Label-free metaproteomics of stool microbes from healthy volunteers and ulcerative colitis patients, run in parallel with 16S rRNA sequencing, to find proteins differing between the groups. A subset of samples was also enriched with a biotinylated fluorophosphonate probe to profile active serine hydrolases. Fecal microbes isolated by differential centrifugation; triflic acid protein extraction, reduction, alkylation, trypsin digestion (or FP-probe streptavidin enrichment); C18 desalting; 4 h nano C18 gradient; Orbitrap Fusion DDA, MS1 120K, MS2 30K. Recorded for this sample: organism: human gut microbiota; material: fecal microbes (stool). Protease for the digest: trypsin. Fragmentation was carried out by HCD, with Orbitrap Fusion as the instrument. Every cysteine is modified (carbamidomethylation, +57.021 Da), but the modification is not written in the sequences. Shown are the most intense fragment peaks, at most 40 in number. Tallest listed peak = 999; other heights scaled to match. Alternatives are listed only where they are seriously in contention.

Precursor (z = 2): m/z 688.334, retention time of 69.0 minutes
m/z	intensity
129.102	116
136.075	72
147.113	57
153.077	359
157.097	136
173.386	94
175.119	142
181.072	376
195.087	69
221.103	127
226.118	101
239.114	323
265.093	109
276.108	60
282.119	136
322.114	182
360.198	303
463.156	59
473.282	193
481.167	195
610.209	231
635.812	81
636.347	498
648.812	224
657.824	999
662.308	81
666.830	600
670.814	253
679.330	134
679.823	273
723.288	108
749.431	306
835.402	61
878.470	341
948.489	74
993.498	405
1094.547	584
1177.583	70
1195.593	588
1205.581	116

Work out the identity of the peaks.
y1: 175.119
y3: 360.198
y4: 473.282
y5: 636.347
y6: 749.431
y7: 878.470
y8: 993.498
y9: 1094.547
y10: 1195.593
b1: 181.072
b2: 282.119
y10-H2O: 1177.583
a1: 153.077
prec-H2O^2: 679.330
prec-NH3^2: 679.823
Imm-Y: 136.075

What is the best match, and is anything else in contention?
[Carbamyl]-HTTDEIYLGQR (90%)

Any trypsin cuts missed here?
Count: 0.

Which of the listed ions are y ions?
y1, y3, y4, y5, y6, y7, y8, y9 and y10.

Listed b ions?
b1 and b2.